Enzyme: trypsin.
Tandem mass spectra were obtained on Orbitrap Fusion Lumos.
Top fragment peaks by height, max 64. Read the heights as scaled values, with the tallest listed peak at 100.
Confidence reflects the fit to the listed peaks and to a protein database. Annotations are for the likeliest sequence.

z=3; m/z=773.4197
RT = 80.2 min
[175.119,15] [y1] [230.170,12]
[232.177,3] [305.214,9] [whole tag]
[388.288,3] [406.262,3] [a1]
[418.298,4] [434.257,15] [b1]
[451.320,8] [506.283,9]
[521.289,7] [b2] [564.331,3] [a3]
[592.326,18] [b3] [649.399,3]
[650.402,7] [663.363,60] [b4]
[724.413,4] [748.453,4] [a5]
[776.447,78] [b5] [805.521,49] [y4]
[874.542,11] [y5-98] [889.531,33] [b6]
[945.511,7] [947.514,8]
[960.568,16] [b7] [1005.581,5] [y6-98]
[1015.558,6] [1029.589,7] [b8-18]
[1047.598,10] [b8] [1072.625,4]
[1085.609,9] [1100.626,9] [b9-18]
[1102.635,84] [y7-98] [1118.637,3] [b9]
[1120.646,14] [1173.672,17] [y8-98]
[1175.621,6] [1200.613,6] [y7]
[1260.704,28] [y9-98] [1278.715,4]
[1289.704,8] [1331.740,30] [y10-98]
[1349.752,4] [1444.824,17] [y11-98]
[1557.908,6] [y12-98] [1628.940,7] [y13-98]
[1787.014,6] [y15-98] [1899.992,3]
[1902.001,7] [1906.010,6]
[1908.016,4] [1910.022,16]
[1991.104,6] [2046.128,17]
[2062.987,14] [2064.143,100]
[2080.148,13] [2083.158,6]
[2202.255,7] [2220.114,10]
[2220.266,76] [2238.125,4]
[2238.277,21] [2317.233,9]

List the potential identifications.
[+304.2071]-ESAALLASAPMS[+79.9663]PTK[+304.2071]R [confident, 99%]

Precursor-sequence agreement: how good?
The calculated value is m/z 773.4193, and the resulting error is +0.5 ppm.

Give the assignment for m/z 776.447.
The ion b5 gives the peak at m/z 776.447; it corresponds to the first 5 residues (ESAAL), charge 1+.

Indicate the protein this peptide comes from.
Sodium channel modifier 1 (Scnm1, Q8K136), residues 171 to 186.